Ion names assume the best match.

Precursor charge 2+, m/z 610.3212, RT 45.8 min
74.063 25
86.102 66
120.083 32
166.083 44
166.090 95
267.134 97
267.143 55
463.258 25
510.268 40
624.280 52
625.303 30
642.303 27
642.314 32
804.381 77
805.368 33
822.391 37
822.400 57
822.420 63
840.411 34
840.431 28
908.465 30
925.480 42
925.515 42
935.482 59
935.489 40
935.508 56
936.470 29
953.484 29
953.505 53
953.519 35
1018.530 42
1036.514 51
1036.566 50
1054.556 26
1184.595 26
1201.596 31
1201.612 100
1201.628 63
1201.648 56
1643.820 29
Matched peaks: 120.08: immonium F, 166.08: y1, 267.13: y2, 463.26: y4-H2O, 510.27: b4-NH3, 625.30: b5-NH3, 642.31: b5, 822.42: b7-H2O, 840.41: b7, 935.49: b8-H2O, 936.47: b8-NH3, 953.51: b8, 1054.56: b9
Call: QELRDPTLTF (good)
Chemical formula: C54H86N14O18
Mass error: +2.8 ppm
Share of listed intensity explained: 30%
Bonds covered: 4 of 9
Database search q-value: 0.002
Source protein: Mitogen-activated protein kinase kinase kinase kinase 1 (MAP4K1, Q92918)
Observed mass: 1218.628 Da

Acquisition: Species of origin: Homo sapiens. Recorded for this sample: strain: LCL 721.220; material: B-lymphoblast cell line; genotype: HLA-B*44:05 with tapasin; extract: MHC class I immunoaffinity purified peptides, acid eluted; fraction: 1. Data were acquired on peptides that had not been treated with a protease. The data come from TripleTOF 5600.